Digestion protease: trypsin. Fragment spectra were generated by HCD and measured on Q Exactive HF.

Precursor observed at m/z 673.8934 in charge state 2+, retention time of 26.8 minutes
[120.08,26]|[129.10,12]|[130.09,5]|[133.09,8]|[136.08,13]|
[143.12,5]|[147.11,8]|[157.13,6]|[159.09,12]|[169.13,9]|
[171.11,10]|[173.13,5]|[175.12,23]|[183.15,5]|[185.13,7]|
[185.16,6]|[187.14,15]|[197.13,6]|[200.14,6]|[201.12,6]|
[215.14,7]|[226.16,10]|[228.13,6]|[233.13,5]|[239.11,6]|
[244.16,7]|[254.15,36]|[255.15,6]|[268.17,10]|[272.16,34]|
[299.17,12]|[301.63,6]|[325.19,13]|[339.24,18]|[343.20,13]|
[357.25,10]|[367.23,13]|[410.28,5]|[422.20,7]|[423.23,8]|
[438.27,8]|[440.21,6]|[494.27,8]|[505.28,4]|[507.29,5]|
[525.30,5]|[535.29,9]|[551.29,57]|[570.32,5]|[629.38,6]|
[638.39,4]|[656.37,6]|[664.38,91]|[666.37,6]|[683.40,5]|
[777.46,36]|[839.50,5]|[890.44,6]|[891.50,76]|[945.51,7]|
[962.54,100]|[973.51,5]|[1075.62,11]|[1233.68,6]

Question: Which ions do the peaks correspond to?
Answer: imm. F (120.08); a2 (143.12); int. IA-CO (157.13); b2 (171.11); y1 (175.12); int. IA (185.13); int. TI-CO (187.14); int. TI-H2O (197.13); int. NI-CO (200.14); int. TI (215.14); int. NI (228.13); a3 (244.16); b3-H2O (254.15); b3 (272.16); int. IAN (299.17); int. GTIA (343.20); b4-H2O (367.23); y3 (423.23); b5-H2O (438.27); y4 (494.27); y5 (551.29); b6 (570.32); y6 (664.38); b7-NH3 (666.37); y7 (777.46); y8 (891.50); y9-NH3 (945.51); y9 (962.54); y10 (1075.62); y12 (1233.68)

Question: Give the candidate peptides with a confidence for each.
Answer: {"LGTIANIIGATFR": 0.99}

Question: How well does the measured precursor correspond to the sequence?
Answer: theoretical_mz=673.8932; error=+0.3 ppm.

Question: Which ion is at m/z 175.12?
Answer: Peak at m/z 175.12, assigned y1: the last residue (R), charge 1+.

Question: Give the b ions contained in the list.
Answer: b2, b3 and b6.